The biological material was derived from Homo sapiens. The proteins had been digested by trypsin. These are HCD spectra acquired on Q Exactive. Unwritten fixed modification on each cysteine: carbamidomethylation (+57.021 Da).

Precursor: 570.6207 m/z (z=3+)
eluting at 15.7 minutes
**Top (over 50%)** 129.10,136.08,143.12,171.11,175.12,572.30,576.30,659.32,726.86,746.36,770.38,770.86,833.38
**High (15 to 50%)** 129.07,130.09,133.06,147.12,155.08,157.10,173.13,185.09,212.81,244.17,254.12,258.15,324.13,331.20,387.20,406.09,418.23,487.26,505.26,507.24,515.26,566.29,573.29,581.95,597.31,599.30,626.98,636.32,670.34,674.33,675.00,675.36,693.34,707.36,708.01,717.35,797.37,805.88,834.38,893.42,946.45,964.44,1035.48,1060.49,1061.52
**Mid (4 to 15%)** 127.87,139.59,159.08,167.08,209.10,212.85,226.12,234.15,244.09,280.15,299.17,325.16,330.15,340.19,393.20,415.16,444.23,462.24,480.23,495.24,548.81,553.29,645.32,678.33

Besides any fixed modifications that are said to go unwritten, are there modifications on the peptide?
Nope.

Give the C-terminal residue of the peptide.
R, that is, arginine.

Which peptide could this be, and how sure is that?
VASPSAHNISSSGGAPDR
How sure: 0.99
Other contenders: nothing close

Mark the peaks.
171.11 [b2]; 833.38 [y9]; 143.12 [a2]; 770.38 [y16^2]; 726.86 [y15^2]; 175.12 [y1]; 746.36 [y8]; 659.32 [y7]; 387.20 [y3]; 258.15 [b3]; 1060.49 [y11]; 515.26 [y5]; 805.88 [y17^2]; 946.45 [y10]; 797.37 [y17-NH3^2]; 185.09 [y3-H2O^2]; 507.24 [int(PSAHN)]; 678.33 [y14^2]; 330.15 [y7^2]; 226.12 [int(GAP)]

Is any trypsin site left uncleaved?
None.